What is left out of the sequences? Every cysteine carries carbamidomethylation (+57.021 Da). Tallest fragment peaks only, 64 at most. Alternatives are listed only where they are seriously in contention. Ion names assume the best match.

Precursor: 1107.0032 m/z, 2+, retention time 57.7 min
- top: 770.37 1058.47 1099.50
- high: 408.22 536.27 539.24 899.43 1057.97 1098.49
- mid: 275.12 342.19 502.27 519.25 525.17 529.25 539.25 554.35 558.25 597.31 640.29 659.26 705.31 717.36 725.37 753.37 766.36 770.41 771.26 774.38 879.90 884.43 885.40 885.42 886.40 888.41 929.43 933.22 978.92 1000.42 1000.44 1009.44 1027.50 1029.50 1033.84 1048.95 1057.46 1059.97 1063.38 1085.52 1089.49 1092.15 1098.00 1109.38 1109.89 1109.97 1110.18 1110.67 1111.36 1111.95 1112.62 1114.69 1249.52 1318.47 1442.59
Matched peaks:
mz,ion
408.22,y3
536.27,y4
770.37,y6
885.42,y7
1000.44,y8
1442.59,y11
1057.46,y18 2+
899.43,b9
1027.50,b10
519.25,y4-NH3
1048.95,y18-NH3 2+
539.25,b6-H2O
640.29,b7-H2O
753.37,b8-H2O
1098.00,precursor-H2O 2+
1098.49,precursor-NH3 2+
Best match: VPDGSTTLQQWDDFSQFNK
How sure: 90%
Theoretical neutral mass: 2212.0073 Da; Matched intensity: 31%; Cleavages seen: 9 of 18; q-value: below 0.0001; Residues whose order the peaks leave open: P2-L8, F14-S15, F17-K19

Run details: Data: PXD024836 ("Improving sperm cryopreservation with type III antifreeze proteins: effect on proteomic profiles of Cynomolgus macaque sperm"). Sample conditions: organism: Macaca fascicularis; material: sperm. Protease used: trypsin. The mass spectrometer was timsTOF Pro.